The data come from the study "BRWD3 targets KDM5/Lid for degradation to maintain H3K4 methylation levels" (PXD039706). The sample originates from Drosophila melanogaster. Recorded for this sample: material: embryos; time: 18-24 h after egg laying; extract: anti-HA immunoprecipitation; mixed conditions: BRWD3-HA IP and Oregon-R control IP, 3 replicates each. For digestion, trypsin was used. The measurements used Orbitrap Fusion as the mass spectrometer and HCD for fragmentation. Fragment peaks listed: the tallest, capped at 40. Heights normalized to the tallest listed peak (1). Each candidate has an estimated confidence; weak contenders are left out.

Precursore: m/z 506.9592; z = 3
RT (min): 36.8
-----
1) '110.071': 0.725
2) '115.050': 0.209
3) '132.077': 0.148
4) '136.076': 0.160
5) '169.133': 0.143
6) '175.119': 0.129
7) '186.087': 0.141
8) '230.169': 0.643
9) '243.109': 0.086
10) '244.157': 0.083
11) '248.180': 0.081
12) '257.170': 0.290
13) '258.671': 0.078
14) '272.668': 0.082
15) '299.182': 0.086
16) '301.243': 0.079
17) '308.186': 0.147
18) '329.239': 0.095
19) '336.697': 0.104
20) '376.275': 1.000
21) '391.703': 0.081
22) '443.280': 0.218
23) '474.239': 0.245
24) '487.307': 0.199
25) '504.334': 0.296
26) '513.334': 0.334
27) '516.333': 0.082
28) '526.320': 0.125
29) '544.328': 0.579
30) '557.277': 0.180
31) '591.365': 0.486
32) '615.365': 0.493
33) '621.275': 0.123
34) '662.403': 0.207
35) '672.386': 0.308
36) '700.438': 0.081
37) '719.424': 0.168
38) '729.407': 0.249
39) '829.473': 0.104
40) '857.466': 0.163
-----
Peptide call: [TMT6plex]-VNTAGGQASQK[TMT6plex] (prob. 99%)
Theoretical neutral mass: 1517.8567 Da
Mass error: -0.6 ppm
Share of listed intensity explained: 63%
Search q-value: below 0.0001
Residues the ladder does not order: none
Interpreted peaks: y1 +K[TMT6plex] (376.275); y2 +Q (504.334); y3 +S (591.365); y4 +A (662.403); b1 +[TMT6plex]-V (329.239); b2 +N (443.280); b3 +T (544.328); b4 +A (615.365); b5 +G (672.386); b6 +G (729.407); b7 +Q (857.466); y2-NH3 (487.307); y2-NH3²⁺ (244.157); y6-H2O (829.473); b3-H2O (526.320); a1 (301.243); a3 (516.333); internal GG (115.050); internal GQ (186.087); internal GGQ (243.109); whole tag (230.169)